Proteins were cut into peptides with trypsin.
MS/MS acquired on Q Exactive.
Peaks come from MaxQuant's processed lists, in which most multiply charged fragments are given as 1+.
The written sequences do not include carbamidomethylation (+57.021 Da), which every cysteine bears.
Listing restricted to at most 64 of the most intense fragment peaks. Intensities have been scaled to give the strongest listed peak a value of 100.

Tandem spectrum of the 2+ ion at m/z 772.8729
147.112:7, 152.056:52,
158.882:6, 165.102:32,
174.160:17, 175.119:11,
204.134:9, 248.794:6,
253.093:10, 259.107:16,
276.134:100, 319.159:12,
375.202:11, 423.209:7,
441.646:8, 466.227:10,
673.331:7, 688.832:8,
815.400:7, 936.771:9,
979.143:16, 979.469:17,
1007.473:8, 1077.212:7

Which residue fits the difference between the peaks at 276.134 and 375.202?
The gap amounts to 99.068; the matching residue is valine (V) at residue mass 99.068.

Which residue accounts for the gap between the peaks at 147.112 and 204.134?
The gap equals 57.022 and corresponds to glycine (G), which has a residue mass of 57.021.

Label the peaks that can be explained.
{"147.112": "y1", "204.134": "y2", "319.159": "y3", "466.227": "y4", "1007.473": "y9", "276.134": "b2", "375.202": "b3", "259.107": "b2-NH3"}

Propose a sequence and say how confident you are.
{"FQVYQAVQDFN(+0.98)GK": "98%"}

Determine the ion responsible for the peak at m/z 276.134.
Assignment for m/z 276.134: b2, i.e. the first 2 residues (FQ), charge 1+.

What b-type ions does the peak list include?
b2 and b3.

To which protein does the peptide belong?
Protein pid-3 (pid-3, O76616), residues 247 to 259.

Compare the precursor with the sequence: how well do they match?
The calculated value is m/z 772.8726, and the resulting error is +0.3 ppm.